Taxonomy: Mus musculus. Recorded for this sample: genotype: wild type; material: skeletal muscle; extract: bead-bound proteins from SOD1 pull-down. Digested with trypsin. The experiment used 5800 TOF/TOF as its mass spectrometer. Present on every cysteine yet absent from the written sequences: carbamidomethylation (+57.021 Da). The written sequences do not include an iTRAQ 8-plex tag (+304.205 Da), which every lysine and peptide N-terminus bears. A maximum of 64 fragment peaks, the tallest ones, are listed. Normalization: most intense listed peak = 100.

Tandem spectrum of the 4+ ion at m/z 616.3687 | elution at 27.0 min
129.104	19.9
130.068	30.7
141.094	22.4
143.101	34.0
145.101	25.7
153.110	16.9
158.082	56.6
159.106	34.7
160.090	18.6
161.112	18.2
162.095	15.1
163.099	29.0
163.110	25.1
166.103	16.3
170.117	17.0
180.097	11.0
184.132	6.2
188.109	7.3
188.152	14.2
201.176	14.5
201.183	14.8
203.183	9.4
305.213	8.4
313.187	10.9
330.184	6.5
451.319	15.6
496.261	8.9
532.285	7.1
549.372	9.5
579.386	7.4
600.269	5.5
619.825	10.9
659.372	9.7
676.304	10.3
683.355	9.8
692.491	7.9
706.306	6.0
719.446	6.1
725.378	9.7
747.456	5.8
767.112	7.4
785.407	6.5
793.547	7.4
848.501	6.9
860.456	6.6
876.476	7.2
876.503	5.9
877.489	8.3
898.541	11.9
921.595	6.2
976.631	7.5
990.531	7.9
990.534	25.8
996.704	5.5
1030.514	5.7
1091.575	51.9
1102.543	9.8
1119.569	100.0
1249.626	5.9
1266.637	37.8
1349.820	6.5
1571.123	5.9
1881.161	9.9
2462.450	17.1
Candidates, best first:
* RTNAENEFVTIKK [99%]
Monoisotopic mass: 2461.4421 Da; Explained intensity: 31%; Backbone bonds with an ion: 7 of 12; Measured neutral mass: 2461.446 Da
Identified fragments:
129.104	19.9 n/a
130.068	30.7 n/a
141.094	22.4 n/a
143.101	34.0 n/a
145.101	25.7 n/a
153.110	16.9 n/a
158.082	56.6 n/a
159.106	34.7 n/a
160.090	18.6 n/a
161.112	18.2 n/a
162.095	15.1 n/a
163.099	29.0 n/a
163.110	25.1 n/a
166.103	16.3 n/a
170.117	17.0 n/a
180.097	11.0 n/a
184.132	6.2 n/a
188.109	7.3 n/a
188.152	14.2 n/a
201.176	14.5 n/a
201.183	14.8 n/a
203.183	9.4 n/a
305.213	8.4 cleaved tag
313.187	10.9 n/a
330.184	6.5 n/a
451.319	15.6 y1
496.261	8.9 n/a
532.285	7.1 n/a
549.372	9.5 y4++
579.386	7.4 n/a
600.269	5.5 n/a
619.825	10.9 n/a
659.372	9.7 b3-NH3
676.304	10.3 n/a
683.355	9.8 b9++
692.491	7.9 n/a
706.306	6.0 n/a
719.446	6.1 n/a
725.378	9.7 b10-NH3++
747.456	5.8 n/a
767.112	7.4 n/a
785.407	6.5 n/a
793.547	7.4 n/a
848.501	6.9 n/a
860.456	6.6 n/a
876.476	7.2 b5
876.503	5.9 n/a
877.489	8.3 n/a
898.541	11.9 n/a
921.595	6.2 n/a
976.631	7.5 n/a
990.531	7.9 b6
990.534	25.8 n/a
996.704	5.5 y3
1030.514	5.7 n/a
1091.575	51.9 a7
1102.543	9.8 b7-NH3
1119.569	100.0 b7
1249.626	5.9 b8-NH3
1266.637	37.8 b8
1349.820	6.5 n/a
1571.123	5.9 n/a
1881.161	9.9 n/a
2462.450	17.1 p